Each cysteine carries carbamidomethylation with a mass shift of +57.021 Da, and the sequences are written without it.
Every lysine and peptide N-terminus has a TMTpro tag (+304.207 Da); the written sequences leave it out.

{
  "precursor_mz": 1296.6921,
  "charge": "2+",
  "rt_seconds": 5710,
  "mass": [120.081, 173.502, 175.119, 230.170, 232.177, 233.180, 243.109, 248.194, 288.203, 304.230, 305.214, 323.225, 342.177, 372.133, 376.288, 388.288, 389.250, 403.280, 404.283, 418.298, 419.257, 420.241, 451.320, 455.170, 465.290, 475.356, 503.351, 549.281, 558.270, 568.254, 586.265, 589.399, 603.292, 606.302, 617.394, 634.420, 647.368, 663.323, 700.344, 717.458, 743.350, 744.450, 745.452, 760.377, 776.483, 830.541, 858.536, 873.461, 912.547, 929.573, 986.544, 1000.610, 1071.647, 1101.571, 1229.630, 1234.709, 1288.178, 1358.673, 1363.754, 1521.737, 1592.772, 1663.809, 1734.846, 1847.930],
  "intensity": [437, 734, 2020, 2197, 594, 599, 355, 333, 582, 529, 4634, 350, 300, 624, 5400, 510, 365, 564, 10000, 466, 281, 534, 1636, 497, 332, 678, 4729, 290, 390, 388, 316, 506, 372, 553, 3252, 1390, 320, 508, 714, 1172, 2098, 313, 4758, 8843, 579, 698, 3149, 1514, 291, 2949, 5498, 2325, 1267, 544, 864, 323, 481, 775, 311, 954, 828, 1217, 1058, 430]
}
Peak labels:
175.119,y1
288.203,y2
389.250,y3
549.281,y4
606.302,y5
663.323,y6
760.377,y7
873.461,y8
986.544,y9
1101.571,y10
1229.630,y11
1358.673,y12
1521.737,y13
1592.772,y14
1663.809,y15
1734.846,y16
1847.930,y17
404.283,b1
503.351,b2
617.394,b3
745.452,b4
858.536,b5
929.573,b6
1000.610,b7
1071.647,b8
1234.709,b9
1363.754,b10
743.350,y7-NH3
912.547,b6-NH3
376.288,a1
475.356,a2
589.399,a3
717.458,a4
830.541,a5
1288.178,p-NH3 2+
243.109,internal NQ
342.177,internal VNQ
372.133,internal PGGC
586.265,internal PGGCTL
305.214,tag ion
Candidate peptides:
1) VVNQLAAAYEQDLLPGGCTLR (99%)
Formula: C107[13C]7H187N29[15N]2O35S | Intensity explained: 84% | Measured neutral mass: 2591.370 Da | Order not shown by the fragments: none

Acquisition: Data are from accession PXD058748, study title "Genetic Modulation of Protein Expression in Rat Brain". Sample organism: Rattus norvegicus. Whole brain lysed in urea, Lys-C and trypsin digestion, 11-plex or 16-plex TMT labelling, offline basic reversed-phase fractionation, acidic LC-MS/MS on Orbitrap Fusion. The peptides come from proteins digested with trypsin. The fragmentation method was HCD, and the measurements were made on Orbitrap Fusion.